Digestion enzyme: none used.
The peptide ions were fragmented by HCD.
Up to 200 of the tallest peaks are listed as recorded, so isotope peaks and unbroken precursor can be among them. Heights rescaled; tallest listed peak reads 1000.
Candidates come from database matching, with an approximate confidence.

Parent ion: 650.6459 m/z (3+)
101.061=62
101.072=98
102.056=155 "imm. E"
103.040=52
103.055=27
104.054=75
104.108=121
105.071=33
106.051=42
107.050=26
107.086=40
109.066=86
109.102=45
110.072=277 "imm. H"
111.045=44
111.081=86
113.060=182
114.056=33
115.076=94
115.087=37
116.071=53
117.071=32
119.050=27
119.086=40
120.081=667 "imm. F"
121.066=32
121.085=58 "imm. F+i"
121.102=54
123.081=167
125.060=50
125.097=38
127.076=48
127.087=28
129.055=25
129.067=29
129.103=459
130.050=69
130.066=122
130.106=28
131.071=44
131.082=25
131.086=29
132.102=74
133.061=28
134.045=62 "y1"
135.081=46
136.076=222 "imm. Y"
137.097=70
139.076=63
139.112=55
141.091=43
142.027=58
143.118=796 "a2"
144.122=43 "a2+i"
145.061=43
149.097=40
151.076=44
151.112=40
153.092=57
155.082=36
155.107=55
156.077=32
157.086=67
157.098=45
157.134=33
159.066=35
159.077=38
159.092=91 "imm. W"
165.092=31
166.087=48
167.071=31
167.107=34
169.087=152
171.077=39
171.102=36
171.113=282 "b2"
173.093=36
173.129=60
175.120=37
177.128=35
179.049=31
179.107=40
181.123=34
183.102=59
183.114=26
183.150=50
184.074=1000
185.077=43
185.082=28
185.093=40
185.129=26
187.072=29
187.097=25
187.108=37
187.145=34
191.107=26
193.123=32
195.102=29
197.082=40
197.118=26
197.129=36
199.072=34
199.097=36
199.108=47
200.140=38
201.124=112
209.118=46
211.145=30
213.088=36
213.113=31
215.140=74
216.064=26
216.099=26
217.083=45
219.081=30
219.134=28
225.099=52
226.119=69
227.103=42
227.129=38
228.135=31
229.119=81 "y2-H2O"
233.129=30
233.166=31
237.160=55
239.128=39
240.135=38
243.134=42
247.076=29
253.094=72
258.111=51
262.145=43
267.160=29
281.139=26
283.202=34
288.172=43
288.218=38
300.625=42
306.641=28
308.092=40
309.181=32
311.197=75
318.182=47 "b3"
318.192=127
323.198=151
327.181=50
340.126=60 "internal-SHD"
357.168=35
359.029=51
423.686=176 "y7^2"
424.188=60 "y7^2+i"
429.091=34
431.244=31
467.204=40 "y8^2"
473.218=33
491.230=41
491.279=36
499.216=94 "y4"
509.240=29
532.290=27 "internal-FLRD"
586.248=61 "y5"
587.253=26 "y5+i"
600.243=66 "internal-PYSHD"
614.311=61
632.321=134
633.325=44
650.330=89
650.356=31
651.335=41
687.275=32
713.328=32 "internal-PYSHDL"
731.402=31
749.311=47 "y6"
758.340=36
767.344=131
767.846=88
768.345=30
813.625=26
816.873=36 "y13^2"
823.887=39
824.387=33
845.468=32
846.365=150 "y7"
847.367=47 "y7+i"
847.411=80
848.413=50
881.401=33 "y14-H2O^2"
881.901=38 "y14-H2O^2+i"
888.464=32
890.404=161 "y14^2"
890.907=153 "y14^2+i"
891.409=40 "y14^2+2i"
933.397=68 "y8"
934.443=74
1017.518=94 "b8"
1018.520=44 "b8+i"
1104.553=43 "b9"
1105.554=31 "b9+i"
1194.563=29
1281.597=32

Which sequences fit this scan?
AVFLRDWESPYSHDLD [0.99]

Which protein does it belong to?
5'-3' exonuclease PLD3 (Pld3, O35405), residues 460 to 475 (shared; other genes: 1).

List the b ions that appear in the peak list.
b2, b3, b8 and b9.